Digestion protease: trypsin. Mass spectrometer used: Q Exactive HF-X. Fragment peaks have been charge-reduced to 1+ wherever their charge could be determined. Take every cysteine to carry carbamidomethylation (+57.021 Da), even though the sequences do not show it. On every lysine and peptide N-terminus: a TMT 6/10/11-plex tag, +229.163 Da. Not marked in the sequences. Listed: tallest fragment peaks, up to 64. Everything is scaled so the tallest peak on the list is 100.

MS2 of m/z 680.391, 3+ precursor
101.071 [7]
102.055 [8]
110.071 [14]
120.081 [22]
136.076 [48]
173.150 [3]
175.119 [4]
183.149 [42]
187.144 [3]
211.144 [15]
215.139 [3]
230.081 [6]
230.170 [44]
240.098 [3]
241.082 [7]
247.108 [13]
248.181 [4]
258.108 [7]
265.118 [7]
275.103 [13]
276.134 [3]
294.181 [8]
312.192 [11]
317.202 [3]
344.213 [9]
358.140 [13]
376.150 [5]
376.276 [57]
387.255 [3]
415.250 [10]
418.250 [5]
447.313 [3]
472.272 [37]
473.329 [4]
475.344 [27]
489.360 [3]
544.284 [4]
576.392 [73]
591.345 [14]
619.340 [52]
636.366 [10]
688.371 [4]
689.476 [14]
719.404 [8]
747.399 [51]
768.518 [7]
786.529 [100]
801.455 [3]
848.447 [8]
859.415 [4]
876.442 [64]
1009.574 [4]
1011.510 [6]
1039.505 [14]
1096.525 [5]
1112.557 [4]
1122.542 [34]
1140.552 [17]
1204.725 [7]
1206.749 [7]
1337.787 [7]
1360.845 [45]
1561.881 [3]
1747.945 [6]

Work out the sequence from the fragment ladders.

The neutral mass calculated from the precursor m/z 680.391 and charge 3+ is 2038.151 Da.

Beginning at water plus a proton (19.018), read the y ions from the C-terminus:
y1 376.276: +357.258 = K(+229.16)
y2 475.344: +99.068 = V
y3 576.392: +101.048 = T
y4 689.476: +113.084 = L/I
y5 786.529: +97.053 = P
From the last y ion to the intact peptide (MH+): 1252.63 = an unread stretch

The b ladder begins at 1.007 (a proton) and is read from the N-terminus:
b1 344.213: +343.206 = N with the terminal +229.16
b2 415.250: +71.037 = A
b3 472.272: +57.022 = G
b4 619.340: +147.068 = F
b5 747.399: +128.059 = Q
b6 876.442: +129.043 = E
b7 1039.505: +163.063 = Y
b8 1140.552: +101.047 = T

Joining the ladders at b 1140.552 and y 786.529: 113.08 = L/I

The spectrum is assigned to NAGFQEYTIPITVK, calculated mass 2038.150 Da. These steps cannot tell L from I.

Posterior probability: 99%
Marked peaks: 101.071 [imm(Q)], 102.055 [imm(E)], 120.081 [imm(F)], 136.076 [imm(Y)], 183.149 [internal IP-CO], 187.144 [internal TI-CO], 211.144 [internal IP], 215.139 [internal TI], 230.170 [cleaved tag], 240.098 [internal QE-H2O], 247.108 [internal YT-H2O], 258.108 [internal QE], 265.118 [internal YT], 276.134 [internal FQ], 294.181 [internal TIP-H2O], 312.192 [internal TIP], 344.213 [b1], 376.276 [y1], 387.255 [a2], 415.250 [b2], 472.272 [b3], 475.344 [y2], 576.392 [y3], 591.345 [a4], 619.340 [b4], 689.476 [y4], 719.404 [a5], 747.399 [b5], 768.518 [y5-H2O], 786.529 [y5], 848.447 [a6], 859.415 [b6-NH3], 876.442 [b6], 1011.510 [a7], 1039.505 [b7], 1112.557 [a8], 1122.542 [b8-H2O], 1140.552 [b8]